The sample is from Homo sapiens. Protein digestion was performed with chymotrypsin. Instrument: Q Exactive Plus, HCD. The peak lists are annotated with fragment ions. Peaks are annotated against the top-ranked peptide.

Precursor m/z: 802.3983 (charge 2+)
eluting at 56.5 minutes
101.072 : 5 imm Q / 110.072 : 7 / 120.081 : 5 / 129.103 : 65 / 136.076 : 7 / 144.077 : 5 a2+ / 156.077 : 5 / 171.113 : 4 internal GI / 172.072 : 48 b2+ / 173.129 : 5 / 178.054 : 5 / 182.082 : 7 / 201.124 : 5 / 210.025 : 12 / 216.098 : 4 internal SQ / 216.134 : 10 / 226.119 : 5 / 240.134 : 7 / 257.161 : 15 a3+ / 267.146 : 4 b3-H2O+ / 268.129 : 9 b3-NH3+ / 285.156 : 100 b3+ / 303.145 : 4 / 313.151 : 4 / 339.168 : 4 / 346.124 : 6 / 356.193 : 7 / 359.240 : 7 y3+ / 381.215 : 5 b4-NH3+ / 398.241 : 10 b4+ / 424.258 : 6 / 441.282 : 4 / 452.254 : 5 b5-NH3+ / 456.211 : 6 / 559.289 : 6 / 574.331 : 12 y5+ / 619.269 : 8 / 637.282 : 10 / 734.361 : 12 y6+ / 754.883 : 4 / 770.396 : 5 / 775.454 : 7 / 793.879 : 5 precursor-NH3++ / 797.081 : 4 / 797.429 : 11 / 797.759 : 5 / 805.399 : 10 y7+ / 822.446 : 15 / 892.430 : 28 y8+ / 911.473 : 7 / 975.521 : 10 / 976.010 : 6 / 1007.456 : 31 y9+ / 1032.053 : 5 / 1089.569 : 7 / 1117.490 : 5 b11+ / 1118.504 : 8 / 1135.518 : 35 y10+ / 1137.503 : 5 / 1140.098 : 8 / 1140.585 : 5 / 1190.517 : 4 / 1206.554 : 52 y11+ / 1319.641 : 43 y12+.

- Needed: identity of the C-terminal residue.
  Leucine or isoleucine, symbol L/I.

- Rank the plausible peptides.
  NGILAQDSAC[+57.0215]SQRAL 99%